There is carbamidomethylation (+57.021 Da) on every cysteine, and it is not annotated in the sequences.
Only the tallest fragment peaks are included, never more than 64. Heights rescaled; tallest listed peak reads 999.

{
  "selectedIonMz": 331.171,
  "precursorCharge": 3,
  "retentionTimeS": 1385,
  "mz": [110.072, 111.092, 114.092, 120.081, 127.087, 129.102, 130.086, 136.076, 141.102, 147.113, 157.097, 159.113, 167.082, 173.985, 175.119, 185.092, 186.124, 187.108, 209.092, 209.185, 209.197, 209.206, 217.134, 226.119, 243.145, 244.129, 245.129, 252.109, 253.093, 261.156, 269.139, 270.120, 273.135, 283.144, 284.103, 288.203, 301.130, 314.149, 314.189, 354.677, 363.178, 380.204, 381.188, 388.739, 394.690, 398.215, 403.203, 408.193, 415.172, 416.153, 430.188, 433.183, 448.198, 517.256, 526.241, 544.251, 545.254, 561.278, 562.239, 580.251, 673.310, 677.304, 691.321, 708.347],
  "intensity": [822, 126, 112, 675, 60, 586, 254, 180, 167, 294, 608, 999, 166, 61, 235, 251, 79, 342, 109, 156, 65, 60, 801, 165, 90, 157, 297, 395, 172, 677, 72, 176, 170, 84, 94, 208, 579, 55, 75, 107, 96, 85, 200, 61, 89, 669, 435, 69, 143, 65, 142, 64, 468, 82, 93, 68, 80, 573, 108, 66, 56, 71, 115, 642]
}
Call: VSPFYHNK
Posterior probability: 99%
Chemical formula: C47H66N12O12
Calculated monoisotopic mass: 990.4923 Da
Matched intensity: 80%
Backbone bonds with an ion: 6 of 7
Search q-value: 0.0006
Measured neutral mass: 990.491 Da
Stretches of unproven order: V1-S2
Fragment ions: a2 (159.113), H immonium (110.072), int PF-28 (217.134), y2 (261.156), F immonium (120.081), y3 (398.215), y5 (708.347), int SP-28 (157.097), y1-18 (129.102), int YH (301.130), y4 (561.278), int FYH (448.198), y6^2 (403.203), int HN (252.109), b2 (187.108), int PF (245.129), y1 (147.113), y1-17 (130.086), int SP (185.092), y3-17 (381.188), Y immonium (136.076), int YH-28 (273.135), int SP-18 (167.082), y2-17 (244.129), int YHN (415.172), y5-17 (691.321), int FYHN (562.239), y5^2 (354.677), y2-18 (243.145), y6-17^2 (394.690), y3-18 (380.204), int PFYH (545.254), y6^3 (269.139), int PFY (408.193), y4-17 (544.251)

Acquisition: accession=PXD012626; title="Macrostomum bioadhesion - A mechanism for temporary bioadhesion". The sample was prepared from Macrostomum lignano. Digestion protease: trypsin. Spectra were recorded on Q Exactive using HCD fragmentation.